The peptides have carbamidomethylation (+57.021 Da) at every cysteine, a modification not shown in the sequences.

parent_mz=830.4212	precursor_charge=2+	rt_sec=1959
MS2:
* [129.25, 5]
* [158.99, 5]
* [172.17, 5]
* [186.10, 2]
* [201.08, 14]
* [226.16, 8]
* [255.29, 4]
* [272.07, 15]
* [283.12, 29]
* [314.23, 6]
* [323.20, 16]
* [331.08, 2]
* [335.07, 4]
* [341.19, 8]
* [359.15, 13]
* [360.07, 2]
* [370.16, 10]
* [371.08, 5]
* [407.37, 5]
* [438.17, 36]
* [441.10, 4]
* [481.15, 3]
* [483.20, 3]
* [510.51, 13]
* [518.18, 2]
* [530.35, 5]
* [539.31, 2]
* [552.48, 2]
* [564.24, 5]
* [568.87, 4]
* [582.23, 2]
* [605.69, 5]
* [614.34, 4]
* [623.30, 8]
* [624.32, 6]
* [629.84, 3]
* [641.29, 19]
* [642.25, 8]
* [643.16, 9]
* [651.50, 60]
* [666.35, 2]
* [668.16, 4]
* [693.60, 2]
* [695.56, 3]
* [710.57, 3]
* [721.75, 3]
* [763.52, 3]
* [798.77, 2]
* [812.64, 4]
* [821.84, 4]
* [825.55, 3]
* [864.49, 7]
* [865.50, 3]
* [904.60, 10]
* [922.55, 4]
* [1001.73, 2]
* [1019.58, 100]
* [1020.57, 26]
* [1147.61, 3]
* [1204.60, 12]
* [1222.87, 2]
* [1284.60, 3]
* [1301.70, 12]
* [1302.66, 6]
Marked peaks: 539.31 = y5+, 825.55 = y9+, 922.55 = y10+ +P, 1019.58 = y11+ +P, 510.51 = y11++, 1147.61 = y12+ +Q, 1204.60 = y13+ +G, 1301.70 = y14+ +P, 651.50 = y14++, 201.08 = b2+ +AE, 272.07 = b3+ +A, 359.15 = b4+ +S, 641.29 = b7+ +PGQ, 226.16 = y2-H2O+, 323.20 = y3-H2O+, 1001.73 = y11-H2O+, 1284.60 = y14-NH3+, 623.30 = b7-H2O+, 331.08 = a4+, 438.17 = y4+ or b5-H2O+, 360.07 = b4+ M+1, 642.25 = b7+ M+1, 1020.57 = y11+ M+1
Leading candidate: AEASPGQPPASGATPPKP
Confidence in the match: 99%
Modifications: none
Formula: C72H114N20O25
Calculated mass: 1658.8264 Da
Error: +0.9 ppm
Explained intensity: 65%
Cleavages seen: 9 of 17
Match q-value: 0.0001
Organism: Methylorubrum extorquens
Neutral mass: 1658.828 Da

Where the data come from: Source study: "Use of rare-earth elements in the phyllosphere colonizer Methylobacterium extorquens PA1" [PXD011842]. Sample: Methylorubrum extorquens PA1. For digestion, trypsin was used. The instrument was Orbitrap Fusion, and the fragmentation method was HCD. Fragment m/z values are accurate only to about 0.5.